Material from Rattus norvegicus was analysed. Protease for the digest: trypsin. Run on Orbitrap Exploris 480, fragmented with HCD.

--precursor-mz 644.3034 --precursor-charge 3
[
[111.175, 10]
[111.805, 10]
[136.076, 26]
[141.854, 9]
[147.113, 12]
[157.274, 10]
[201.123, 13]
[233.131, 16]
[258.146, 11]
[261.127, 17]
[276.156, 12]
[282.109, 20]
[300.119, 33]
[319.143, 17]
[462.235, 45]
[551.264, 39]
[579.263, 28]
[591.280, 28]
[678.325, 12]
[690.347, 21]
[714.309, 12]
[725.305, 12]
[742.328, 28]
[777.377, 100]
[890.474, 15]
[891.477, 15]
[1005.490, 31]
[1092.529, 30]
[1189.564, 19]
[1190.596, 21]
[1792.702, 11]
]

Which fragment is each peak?
ion	m/z
y1	147.113
y2	276.156
y3	462.235
y4	591.280
y5	690.347
y6	777.377
y7	890.474
y8	1005.490
y9	1092.529
y10	1189.564
b2	261.127
b5	579.263
b6	742.328
y2-H2O	258.146
b6-CH4SO	678.325
b6-NH3	725.305
a2	233.131
a5	551.264
int IS	201.123
int PSD-H2O	282.109
int PSD	300.119
int NGF	319.143
imm Y	136.076
y7 iso1	891.477

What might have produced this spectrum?
M[+15.9949]INGFYPSDISVEWEK
Conf.: secure, 99%

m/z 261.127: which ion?
m/z 261.127 represents b2, namely the first 2 residues (MI), charge 1+.